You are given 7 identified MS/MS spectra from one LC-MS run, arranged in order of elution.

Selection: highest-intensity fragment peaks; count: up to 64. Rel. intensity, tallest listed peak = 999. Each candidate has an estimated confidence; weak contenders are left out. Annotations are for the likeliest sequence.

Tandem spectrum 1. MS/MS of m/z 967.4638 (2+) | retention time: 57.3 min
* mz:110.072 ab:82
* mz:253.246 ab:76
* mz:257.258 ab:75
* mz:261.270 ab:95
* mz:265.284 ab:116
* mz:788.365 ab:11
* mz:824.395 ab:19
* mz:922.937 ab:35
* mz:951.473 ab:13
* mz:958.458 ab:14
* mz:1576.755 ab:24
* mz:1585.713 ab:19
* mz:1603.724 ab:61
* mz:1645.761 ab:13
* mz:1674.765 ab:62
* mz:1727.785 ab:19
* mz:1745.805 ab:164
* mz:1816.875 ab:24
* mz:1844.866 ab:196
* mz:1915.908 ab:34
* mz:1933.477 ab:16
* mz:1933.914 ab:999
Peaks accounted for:
  110.072 imm H
  922.937 b16++
  951.473 y11
  958.458 p-H2O++
  1585.713 b13-H2O
  1603.724 b13
  1674.765 b14
  1727.785 b15-H2O
  1745.805 b15
  1816.875 a16
  1844.866 b16
  1933.914 p
Candidate peptides:
* [+304.2071]-TAC[+57.0215]VSC[+57.0215]PGQGGSHAAVA | good
Modifications: a TMTpro tag on the N-terminus, carbamidomethylation on C3 and carbamidomethylation on C6; Theoretical neutral mass: 1932.9107 Da; Precursor error: +1.2 ppm; Residues whose order the peaks leave open: T1-C6, P7-H13

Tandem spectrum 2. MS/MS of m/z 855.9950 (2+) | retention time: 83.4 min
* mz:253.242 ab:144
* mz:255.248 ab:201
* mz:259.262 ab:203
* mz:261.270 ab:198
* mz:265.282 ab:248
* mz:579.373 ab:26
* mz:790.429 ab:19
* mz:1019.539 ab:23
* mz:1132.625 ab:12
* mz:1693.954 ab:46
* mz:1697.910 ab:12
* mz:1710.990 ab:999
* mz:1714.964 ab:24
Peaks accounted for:
  579.373 y2
  790.429 b4
  1019.539 b7
  1132.625 b8
  1710.990 p
Candidate peptides:
* [+304.2071]-ELQDSAAIQK[+304.2071] | good
Modifications: a TMTpro tag on the N-terminus and a TMTpro tag on K10; Theoretical neutral mass: 1709.9809 Da; Precursor error: -3.2 ppm; Residues whose order the peaks leave open: E1-D4, S5-A7, Q9-K10

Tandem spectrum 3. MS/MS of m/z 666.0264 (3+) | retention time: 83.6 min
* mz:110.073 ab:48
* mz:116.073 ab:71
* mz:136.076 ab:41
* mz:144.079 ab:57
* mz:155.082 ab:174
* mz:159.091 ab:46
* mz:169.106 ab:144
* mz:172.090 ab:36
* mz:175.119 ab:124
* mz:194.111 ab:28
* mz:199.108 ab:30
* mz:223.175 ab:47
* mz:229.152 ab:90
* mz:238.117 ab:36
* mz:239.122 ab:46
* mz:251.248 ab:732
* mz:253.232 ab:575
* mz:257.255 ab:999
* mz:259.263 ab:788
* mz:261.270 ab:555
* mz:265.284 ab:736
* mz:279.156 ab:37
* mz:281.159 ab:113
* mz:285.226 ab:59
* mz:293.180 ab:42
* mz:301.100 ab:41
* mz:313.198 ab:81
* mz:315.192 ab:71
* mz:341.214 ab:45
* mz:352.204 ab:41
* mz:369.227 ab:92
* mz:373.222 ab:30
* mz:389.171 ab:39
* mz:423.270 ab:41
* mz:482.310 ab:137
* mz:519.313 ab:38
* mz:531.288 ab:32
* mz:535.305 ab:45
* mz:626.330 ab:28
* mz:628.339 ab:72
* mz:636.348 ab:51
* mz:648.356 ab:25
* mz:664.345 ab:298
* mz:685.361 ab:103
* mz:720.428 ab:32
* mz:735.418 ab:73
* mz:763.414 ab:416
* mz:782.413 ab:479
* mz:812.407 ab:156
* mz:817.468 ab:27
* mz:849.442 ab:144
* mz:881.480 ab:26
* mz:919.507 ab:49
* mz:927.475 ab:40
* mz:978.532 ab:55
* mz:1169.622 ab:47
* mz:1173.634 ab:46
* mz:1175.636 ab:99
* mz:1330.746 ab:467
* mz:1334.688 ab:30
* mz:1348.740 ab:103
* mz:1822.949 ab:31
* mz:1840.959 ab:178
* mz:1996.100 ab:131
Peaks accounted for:
  175.119 y1
  373.222 y3
  531.288 y5
  535.305 b2
  628.339 y6
  636.348 a3
  664.345 b3
  685.361 y7
  735.418 a4
  763.414 b4
  782.413 y8
  881.480 y9
  978.532 y10
Candidate peptides:
* [+304.2071]-TEEVPASPVPGPGTPTR | firm
Modifications: a TMTpro tag on the N-terminus; Theoretical neutral mass: 1995.0598 Da; Precursor error: -1.2 ppm; Residues whose order the peaks leave open: T1-E2, P5-S7, G13-T14, P15-T16

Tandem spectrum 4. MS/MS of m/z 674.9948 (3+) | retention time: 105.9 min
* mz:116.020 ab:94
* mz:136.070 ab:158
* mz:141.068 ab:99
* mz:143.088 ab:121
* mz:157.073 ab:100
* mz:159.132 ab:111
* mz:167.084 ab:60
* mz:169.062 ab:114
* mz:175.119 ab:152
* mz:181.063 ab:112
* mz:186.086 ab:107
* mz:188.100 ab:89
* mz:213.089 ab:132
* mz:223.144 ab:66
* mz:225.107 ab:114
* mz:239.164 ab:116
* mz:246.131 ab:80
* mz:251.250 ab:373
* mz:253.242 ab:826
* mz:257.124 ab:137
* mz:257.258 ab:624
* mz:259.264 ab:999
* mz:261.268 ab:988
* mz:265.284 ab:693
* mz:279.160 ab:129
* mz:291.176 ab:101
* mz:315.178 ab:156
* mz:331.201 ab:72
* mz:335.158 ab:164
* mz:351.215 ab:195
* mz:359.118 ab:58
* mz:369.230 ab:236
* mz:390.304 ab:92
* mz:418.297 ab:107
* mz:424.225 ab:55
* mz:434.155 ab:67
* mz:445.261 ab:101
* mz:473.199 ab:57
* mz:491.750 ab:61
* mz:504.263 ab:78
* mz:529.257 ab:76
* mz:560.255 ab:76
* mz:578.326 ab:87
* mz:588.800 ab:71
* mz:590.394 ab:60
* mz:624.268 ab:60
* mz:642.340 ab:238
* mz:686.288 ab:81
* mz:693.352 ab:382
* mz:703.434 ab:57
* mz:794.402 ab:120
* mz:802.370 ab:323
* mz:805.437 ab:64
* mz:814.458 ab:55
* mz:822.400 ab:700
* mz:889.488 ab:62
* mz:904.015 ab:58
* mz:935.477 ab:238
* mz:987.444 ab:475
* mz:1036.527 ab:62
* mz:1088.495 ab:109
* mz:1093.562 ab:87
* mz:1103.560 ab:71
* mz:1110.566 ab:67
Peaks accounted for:
  175.119 y1
  351.215 y3-H2O
  369.230 y3
  390.304 a1
  418.297 b1
  434.155 internal C[+57.0215]IC[+57.0215]
  529.257 y4
  578.326 b2
  642.340 y5
  693.352 b3
  794.402 a4
  802.370 y6
  822.400 b4
  935.477 b5
  987.444 y8
  1036.527 b6
  1088.495 y9
  1093.562 b7
Candidate peptides:
* [+304.2071]-LC[+57.0215]DELTGQC[+57.0215]IC[+57.0215]PPR | firm
Modifications: a TMTpro tag on the N-terminus, carbamidomethylation on C2, carbamidomethylation on C9 and carbamidomethylation on C11; Theoretical neutral mass: 2021.9657 Da; Precursor error: -1.6 ppm; Residues whose order the peaks leave open: none

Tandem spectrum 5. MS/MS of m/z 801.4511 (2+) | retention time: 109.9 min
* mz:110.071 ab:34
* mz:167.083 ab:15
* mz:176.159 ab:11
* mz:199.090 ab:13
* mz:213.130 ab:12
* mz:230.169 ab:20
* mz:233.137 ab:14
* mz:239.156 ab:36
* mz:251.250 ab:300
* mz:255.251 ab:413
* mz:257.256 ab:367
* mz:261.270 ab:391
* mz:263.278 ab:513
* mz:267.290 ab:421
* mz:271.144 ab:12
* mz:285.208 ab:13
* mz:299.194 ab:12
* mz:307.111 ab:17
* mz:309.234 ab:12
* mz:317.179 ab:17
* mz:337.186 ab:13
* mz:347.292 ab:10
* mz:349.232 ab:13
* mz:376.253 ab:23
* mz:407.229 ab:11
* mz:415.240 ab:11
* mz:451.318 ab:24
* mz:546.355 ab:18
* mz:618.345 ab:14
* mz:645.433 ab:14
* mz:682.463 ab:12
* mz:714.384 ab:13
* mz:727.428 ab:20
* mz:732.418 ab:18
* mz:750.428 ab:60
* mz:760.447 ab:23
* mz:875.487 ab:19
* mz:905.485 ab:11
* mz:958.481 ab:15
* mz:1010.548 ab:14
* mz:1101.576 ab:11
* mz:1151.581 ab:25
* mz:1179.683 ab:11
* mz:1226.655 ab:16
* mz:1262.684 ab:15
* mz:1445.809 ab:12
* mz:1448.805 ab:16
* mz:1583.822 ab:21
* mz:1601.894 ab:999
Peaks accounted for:
  376.253 b1
  451.318 y1
  546.355 b3
  645.433 b4
  727.428 y3
  760.447 b5
  875.487 b6
  1151.581 b8
  1226.655 y8
  1601.894 p
Candidate peptides:
* [+304.2071]-AGLVDDFEK[+304.2071] | good
Modifications: a TMTpro tag on the N-terminus and a TMTpro tag on K9; Theoretical neutral mass: 1600.8958 Da; Precursor error: -5.1 ppm; Species: Cricetulus griseus; Residues whose order the peaks leave open: G2-L3, F7-E8

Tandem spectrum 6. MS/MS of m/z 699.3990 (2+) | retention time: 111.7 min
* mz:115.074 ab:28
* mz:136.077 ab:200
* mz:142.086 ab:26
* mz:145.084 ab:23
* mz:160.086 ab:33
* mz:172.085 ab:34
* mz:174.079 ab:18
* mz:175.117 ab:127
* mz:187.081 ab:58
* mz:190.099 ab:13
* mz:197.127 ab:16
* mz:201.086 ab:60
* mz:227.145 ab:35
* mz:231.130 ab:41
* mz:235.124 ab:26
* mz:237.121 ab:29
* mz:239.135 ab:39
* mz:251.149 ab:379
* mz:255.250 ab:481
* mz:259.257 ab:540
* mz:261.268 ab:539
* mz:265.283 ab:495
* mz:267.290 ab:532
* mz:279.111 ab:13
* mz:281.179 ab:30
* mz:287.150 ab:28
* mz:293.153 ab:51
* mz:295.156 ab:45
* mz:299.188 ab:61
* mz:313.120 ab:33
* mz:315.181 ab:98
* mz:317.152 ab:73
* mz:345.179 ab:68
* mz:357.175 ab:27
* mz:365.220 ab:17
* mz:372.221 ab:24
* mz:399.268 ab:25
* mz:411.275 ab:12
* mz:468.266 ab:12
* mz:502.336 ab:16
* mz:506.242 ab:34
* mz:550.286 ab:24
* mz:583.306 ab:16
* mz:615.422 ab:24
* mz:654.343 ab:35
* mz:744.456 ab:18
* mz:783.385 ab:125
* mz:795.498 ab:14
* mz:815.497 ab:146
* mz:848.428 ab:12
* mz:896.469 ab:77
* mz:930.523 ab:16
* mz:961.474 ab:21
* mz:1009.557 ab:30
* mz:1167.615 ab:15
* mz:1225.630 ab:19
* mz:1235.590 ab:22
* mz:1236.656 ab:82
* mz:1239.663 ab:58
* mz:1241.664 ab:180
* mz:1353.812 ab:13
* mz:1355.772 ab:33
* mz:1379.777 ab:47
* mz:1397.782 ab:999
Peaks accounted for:
  136.077 imm Y
  175.117 y1
  372.221 y3-NH3
  502.336 y4
  583.306 b2
  615.422 y5
  654.343 b3
  744.456 y6
  783.385 b4
  815.497 y7
  896.469 b5
  930.523 y8
  1009.557 b6
Candidate peptides:
* [+304.2071]-YDAEILLTR | good
Modifications: a TMTpro tag on the N-terminus; Theoretical neutral mass: 1396.7887 Da; Precursor error: -3.7 ppm; Residues whose order the peaks leave open: L7-T8

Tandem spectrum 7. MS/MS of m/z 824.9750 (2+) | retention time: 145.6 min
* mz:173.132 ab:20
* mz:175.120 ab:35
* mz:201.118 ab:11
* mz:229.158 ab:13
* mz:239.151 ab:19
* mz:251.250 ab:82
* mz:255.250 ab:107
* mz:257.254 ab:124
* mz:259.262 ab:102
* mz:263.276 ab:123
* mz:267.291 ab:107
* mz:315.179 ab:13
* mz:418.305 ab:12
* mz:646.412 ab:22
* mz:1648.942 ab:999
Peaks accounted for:
  175.120 y1
  418.305 b1
  646.412 b3
  1648.942 p
Candidate peptides:
* [+304.2071]-LLDELSLEGVTR | good
Modifications: a TMTpro tag on the N-terminus; Theoretical neutral mass: 1647.9368 Da; Precursor error: -0.8 ppm; Species: Cricetulus griseus; Residues whose order the peaks leave open: L2-D3, E4-T11

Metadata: Organism: Cricetulus griseus. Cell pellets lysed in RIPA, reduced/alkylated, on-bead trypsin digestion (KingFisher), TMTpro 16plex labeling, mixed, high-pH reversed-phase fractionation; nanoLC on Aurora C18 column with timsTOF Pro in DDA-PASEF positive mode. Conditions of this sample: run type: fraction series; strain: CHO-K1 GS; material: cells; extract: tryptic peptides, high pH reversed-phase fraction; fraction: fraction 2. Protease: trypsin. Instrument: timsTOF Pro.